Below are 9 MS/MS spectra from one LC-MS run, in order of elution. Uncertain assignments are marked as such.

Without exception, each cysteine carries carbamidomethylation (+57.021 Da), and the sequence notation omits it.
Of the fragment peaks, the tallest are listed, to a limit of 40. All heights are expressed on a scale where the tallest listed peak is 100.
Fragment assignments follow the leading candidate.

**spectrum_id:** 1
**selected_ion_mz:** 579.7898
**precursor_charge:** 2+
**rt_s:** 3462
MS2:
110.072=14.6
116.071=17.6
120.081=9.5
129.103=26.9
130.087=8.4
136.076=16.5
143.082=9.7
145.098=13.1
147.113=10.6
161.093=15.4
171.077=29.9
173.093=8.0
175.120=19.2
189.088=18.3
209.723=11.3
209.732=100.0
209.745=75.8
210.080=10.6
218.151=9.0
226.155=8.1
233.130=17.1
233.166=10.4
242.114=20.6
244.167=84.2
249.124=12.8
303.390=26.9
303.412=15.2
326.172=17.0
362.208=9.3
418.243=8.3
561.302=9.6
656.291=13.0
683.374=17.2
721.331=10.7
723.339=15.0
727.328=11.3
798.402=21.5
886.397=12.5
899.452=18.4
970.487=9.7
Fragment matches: y1 +K (147.113), y2 +P (244.167), y7 (683.374), y8 +D (798.402), y9 +T (899.452), y10 +A (970.487), b2 +ST (189.088), y1-H2O (129.103), y1-NH3 (130.087), y2-H2O (226.155), b2-H2O (171.077), b3-H2O (242.114), a2 (161.093), internal-PLD (326.172)
Interpretation: STATDGGPLDPK - confident
Monoisotopic mass: 1157.5564 Da
Peptide ends: one end was not made by the enzyme

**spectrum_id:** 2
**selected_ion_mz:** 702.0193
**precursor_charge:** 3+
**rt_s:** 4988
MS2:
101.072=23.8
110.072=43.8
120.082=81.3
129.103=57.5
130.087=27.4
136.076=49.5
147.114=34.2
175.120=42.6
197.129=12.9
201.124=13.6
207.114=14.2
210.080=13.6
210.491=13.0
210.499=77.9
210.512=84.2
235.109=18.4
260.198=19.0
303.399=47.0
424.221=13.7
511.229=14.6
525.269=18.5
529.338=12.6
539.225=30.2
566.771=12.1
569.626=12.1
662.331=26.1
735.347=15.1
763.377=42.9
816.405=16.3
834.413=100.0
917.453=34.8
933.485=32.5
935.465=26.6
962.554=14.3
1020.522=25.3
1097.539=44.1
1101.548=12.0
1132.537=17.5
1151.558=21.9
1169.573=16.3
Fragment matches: y1 +K (147.114), y3 +NY (424.221), y4 +T (525.269), y5 +H (662.331), y6 +T (763.377), y8 +VA (933.485), y9 +S (1020.522), b5 (539.225), b7 +PV (735.347), b8 +V (834.413), b9 +T (935.465), b11 +FS (1169.573), y1-H2O (129.103), y1-NH3 (130.087), b8-H2O (816.405), b9-H2O (917.453), b11-H2O (1151.558), a5 (511.229), internal-PV (197.129), internal-VT (201.124), internal-FS-CO (207.114), internal-FS (235.109), imm Q (101.072), imm H (110.072), imm F (120.082), imm Y (136.076)
Interpretation: GSQEHPVVTFSVATHTNYK with an M+2 precursor - confident
Monoisotopic mass: 2101.0229 Da

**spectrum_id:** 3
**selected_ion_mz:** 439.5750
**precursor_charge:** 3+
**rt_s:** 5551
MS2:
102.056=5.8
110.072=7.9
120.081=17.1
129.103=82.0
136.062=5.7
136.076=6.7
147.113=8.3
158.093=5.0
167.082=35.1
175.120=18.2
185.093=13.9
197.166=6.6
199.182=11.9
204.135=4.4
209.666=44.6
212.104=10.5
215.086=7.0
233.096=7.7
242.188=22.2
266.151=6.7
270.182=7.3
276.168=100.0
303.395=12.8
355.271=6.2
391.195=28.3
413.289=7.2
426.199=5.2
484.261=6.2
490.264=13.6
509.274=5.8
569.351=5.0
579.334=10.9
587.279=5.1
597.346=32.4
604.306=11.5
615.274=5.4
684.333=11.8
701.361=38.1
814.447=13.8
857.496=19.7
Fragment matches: y1 +R (175.120), y2 +T (276.168), y3 +D (391.195), y4 +V (490.264), y5 +N (604.306), y6 +P (701.361), y7 +L (814.447), y1-NH3 (158.093), y5-NH3 (587.279), y6-NH3 (684.333), b4-H2O (484.261), b5-H2O (597.346), a1 (102.056), a2 (233.096), internal-PN (212.104), internal-LK (242.188), internal-LKL (355.271), internal-PNVD (426.199)
Interpretation: EMLKLPNVDTR with an M+1 precursor - confident
Monoisotopic mass: 1314.6966 Da

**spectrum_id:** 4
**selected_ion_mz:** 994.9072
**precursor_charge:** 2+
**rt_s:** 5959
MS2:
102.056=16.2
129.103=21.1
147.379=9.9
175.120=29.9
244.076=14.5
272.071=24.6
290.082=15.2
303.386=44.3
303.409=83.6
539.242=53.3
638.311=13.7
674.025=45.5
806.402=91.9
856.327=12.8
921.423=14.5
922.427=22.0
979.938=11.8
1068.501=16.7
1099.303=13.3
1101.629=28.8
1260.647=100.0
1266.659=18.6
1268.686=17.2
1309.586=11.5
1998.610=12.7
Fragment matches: y1 +R (175.120), y4 +GFC (539.242), y5 +V (638.311), y7 +PA (806.402), y8 +D (921.423), y9 +F (1068.501), b2 +EC (290.082), b2-H2O (272.071), a1 (102.056), y8 13C (922.427)
Interpretation: ECEENQEFDPAVGFCR with an M+2 precursor - fairly confident; alternatively ECEEN[Deamidated]QEFDPAVGFCR with an M+1 precursor - doubtful
Monoisotopic mass: 1985.7884 Da

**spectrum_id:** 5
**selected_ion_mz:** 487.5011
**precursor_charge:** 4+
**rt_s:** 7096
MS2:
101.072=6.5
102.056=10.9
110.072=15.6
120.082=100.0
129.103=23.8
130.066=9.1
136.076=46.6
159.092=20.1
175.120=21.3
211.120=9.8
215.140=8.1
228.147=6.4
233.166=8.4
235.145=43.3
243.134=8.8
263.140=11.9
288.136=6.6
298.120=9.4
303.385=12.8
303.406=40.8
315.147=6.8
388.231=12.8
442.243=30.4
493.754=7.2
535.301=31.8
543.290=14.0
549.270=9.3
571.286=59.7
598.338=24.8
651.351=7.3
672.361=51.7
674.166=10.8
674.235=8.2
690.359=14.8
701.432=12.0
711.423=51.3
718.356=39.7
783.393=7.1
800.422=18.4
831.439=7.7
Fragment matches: y1 +R (175.120), y3 +NV (388.231), y4 +F (535.301), y5 +H (672.361), y6 +Q (800.422), y7^2 +W (493.754), b2 +AR (228.147), b4 +VD (442.243), b5 +E (571.286), b6 +F (718.356), b7 +L (831.439), y6-NH3 (783.393), y8-H2O^2 (549.270), b2-NH3 (211.120), a5 (543.290), a6 (690.359), internal-LE-CO (215.140), internal-LE (243.134), internal-WQ (315.147), imm Q (101.072), imm E (102.056), imm H (110.072), imm F (120.082), imm W (159.092)
Interpretation: ARVDEFLEWQHFNVR with an M+1 precursor - confident
Monoisotopic mass: 1944.9595 Da

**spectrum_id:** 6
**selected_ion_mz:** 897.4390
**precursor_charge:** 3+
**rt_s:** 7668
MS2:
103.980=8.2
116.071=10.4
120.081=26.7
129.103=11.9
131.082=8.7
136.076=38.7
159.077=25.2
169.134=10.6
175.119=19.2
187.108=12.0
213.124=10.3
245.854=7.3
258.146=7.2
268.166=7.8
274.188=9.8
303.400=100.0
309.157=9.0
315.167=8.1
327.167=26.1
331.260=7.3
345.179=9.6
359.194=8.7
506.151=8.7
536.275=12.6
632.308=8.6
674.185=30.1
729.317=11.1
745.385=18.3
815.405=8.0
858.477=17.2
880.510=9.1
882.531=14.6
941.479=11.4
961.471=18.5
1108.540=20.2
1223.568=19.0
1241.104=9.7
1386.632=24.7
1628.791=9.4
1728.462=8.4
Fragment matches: y1 +R (175.119), y8 (961.471), y9 +F (1108.540), y10 +D (1223.568), y11 +Y (1386.632), b2 +SA (159.077), b3 +V (258.146), b4 +S (345.179), b4-H2O (327.167), a2 (131.082), internal-SVQ (315.167), internal-SSLA (359.194), imm F (120.081), imm Y (136.076)
Interpretation: SAVSVQSSLAMGAIYDFGSEEQKQR with an M+2 precursor - leaning; alternatively SAVSVQ[Deamidated]SSLAMGAIYDFGSEEQKQR with an M+1 precursor - doubtful

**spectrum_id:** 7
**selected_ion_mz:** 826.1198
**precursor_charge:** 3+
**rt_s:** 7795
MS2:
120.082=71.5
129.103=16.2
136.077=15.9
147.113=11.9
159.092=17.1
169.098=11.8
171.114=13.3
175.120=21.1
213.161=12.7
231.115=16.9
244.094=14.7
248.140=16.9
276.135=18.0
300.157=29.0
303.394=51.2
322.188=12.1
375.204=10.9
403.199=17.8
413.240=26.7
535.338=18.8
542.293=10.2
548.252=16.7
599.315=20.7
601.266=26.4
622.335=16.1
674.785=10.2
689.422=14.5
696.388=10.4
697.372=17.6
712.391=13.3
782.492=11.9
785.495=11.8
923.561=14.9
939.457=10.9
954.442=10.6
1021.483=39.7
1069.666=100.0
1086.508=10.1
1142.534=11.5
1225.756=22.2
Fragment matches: y1 +K (147.113), y6 (689.422), y10 (1069.666), y10^2 (535.338), y12 +GV (1225.756), b2 +QF (276.135), b3 +V (375.204), y1-H2O (129.103), b5-NH3 (601.266), a2 (248.140), imm F (120.082)
Interpretation: QFVNEVGTNNFGVPAVIKDSLVK with an M+1 precursor - fairly confident
Monoisotopic mass: 2474.3169 Da

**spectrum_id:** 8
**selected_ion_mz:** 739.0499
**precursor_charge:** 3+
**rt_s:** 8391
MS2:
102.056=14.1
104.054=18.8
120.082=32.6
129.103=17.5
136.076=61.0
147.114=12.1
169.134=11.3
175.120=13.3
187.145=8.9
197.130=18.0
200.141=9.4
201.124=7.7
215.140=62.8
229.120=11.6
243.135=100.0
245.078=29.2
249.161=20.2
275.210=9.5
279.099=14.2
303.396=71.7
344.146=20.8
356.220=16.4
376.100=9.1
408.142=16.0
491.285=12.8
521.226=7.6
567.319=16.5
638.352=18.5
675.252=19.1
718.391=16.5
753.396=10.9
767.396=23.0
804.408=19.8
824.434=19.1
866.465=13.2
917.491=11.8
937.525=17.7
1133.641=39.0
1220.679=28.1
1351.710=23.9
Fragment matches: y1 +K (147.114), y2 +K (275.210), y4 +YE (567.319), y5 +W (753.396), y6 +A (824.434), y7 +I (937.525), y9 +PV (1133.641), y10 +S (1220.679), y11 +M (1351.710), b2 +LE (243.135), b3 +L (356.220), y1-H2O (129.103), a2 (215.140), internal-PV-CO (169.134), internal-PV (197.130), internal-EV-CO (201.124), internal-EV (229.120), internal-DE (245.078), internal-YD (279.099), internal-DEV (344.146), internal-YDE (408.142), internal-ELYD (521.226), imm E (102.056), imm M (104.054), imm Y (136.076)
Interpretation: LELYDEVMSPVIAWYEKK with an M+2 precursor - confident
Monoisotopic mass: 2212.1126 Da

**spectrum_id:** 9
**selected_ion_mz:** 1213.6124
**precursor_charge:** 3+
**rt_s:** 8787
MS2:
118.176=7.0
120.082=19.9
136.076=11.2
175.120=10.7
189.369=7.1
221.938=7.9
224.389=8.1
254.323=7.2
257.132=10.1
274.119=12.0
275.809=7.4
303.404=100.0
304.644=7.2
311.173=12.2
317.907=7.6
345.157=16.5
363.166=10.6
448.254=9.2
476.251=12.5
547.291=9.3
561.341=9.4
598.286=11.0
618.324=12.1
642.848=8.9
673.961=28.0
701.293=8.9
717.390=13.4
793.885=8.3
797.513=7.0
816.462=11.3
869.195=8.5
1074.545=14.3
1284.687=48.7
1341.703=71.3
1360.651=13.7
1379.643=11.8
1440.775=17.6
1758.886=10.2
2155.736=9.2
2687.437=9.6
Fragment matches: y1 +R (175.120), y5 (618.324), y7 +VV (816.462), y9 +EE (1074.545), y11 +PI (1284.687), y11^2 (642.848), y12 +G (1341.703), y13 +V (1440.775), b4 (363.166), b5 +I (476.251), b8 +LAG (717.390), b13 (1360.651), b15^2 +PE (793.885), b3-H2O (274.119), b4-H2O (345.157), a5 (448.254), imm F (120.082), imm Y (136.076)
Interpretation: GFSAILAGDYDHLPEVAFYMVGPIEEVVEKADR with an M+1 precursor - fairly confident
Monoisotopic mass: 3636.7810 Da

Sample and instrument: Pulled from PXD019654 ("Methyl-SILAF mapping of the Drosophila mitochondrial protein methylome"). The sample originates from Drosophila melanogaster. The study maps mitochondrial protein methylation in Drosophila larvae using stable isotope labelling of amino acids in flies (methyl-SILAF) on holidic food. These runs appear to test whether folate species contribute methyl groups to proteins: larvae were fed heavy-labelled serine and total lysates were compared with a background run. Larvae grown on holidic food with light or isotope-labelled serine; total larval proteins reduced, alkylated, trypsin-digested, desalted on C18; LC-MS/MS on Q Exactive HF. Proteolytic enzyme: trypsin. Tandem mass spectra were obtained by HCD.